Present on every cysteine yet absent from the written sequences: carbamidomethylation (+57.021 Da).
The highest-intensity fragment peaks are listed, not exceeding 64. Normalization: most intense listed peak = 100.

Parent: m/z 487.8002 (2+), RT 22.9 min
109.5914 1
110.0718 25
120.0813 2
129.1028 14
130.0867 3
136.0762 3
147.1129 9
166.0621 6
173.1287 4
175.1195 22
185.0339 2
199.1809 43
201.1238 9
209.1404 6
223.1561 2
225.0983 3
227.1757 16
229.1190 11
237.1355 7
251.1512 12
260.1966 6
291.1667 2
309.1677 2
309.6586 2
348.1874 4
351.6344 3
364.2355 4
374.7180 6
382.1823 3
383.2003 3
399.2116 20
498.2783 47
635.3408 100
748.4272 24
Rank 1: ILIHVSHR
P(correct): 0.99
Elemental formula: C44H75N15O10 | Monoisotopic mass: 973.5821 Da | Mass error: +3.8 ppm | Intensity explained: 81% | Backbone bonds with an ion: 5 of 7 | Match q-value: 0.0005 | Source protein: Histidine--tRNA ligase (hisS, A0AAE6M688)
Peak labels: imm H (110.07), y1 (175.12), a2 (199.18), internal HV-CO (209.14), internal IH-CO (223.16), internal SH (225.10), b2 (227.18), internal HV (237.14), internal IH (251.15), y5-H2O^2 (309.17), y5-NH3^2 (309.66), internal LIH (364.24), y6^2 (374.72), y3-NH3 (382.18), y3 (399.21), y4 (498.28), y5 (635.34), y6 (748.43)

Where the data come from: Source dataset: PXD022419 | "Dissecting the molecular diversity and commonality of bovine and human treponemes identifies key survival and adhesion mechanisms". Recorded for this sample: material: cell pellet. Peptides were produced with trypsin as the protease. Data were collected on Q Exactive.